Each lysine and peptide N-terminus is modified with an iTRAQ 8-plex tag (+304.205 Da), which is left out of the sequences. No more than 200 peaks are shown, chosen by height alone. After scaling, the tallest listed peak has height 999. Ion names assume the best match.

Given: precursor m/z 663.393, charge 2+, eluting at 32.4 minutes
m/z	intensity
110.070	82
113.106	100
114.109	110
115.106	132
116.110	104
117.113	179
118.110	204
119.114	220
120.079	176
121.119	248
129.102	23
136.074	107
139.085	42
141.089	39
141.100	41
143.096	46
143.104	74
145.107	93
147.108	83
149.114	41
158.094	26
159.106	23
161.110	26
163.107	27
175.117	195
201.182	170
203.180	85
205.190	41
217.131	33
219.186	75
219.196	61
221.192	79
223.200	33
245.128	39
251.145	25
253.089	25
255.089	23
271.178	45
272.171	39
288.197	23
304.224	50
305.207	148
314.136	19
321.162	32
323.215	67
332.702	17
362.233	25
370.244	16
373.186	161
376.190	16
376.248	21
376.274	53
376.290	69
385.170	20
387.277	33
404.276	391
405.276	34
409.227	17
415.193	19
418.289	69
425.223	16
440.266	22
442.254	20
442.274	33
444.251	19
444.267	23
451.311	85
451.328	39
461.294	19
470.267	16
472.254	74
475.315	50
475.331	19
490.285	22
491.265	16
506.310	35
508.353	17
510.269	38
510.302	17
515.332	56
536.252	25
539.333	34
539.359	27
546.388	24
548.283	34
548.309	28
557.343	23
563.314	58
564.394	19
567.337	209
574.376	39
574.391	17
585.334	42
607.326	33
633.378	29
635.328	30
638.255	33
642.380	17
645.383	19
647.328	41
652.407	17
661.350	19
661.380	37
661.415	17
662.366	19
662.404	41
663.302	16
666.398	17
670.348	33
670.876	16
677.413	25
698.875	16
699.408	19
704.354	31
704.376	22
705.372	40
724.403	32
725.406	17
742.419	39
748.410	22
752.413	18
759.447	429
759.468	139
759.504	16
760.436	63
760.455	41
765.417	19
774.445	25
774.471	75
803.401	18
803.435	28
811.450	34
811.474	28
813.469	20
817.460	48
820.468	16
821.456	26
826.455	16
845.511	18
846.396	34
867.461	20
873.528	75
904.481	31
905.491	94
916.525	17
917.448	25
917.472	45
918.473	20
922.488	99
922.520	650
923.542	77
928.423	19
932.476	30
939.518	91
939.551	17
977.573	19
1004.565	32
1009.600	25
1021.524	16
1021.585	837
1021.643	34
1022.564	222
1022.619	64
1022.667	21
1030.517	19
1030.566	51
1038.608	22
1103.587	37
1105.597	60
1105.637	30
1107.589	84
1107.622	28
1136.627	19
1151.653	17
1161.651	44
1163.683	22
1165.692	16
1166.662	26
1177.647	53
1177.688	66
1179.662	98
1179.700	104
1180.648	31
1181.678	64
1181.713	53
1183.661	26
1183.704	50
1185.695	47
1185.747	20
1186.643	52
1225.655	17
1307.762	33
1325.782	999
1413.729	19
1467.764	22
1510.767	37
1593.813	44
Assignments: y1 +R at 175.117 | y2 +L at 288.197 | y3 +V at 387.277 | y4 +Q at 515.332 | y6 +PF at 759.447 | y7 +Y at 922.520 | b1 +V at 404.276 | b2 +Y at 567.337 | b4 +PF at 811.450 | b5 +Q at 939.518 | b7 +VL at 1151.653 | y1-NH3 at 158.094 | y2-NH3 at 271.178 | y3-NH3 at 370.244 | y6-NH3 at 742.419 | y7-NH3 at 905.491 | b5-NH3 at 922.488 | b6-NH3 at 1021.585 | a1 at 376.290 | precursor at 1325.782 | int. PFQ at 373.186 | int. PFQV at 472.254 | int. PFQVL at 585.334 | Y immonium at 136.074 | reporter ion at 113.106 | reporter ion at 114.109 | reporter ion at 115.106 | reporter ion at 116.110 | reporter ion at 117.113 | reporter ion at 118.110 | reporter ion at 119.114 | reporter ion at 121.119 | b1 M+1 at 405.276
Matches:
- VYPFQVLR [very likely]
Modified residues: only the fixed ones
Chemical formula: C57[13C]7H100N15[15N]O14
Monoisotopic mass: 1324.7810 Da
Backbone bonds with an ion: 6 of 7
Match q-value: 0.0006
Protein match: Large ribosomal subunit protein uL16 (rpl10e, A0A097QT70)
Position in protein: 88-95
Neutral mass: 1324.771 Da

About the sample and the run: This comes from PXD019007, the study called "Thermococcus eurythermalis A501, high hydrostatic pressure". Taxonomy: Thermococcus eurythermalis. Enzyme: trypsin. Analysis was carried out on TripleTOF 5600.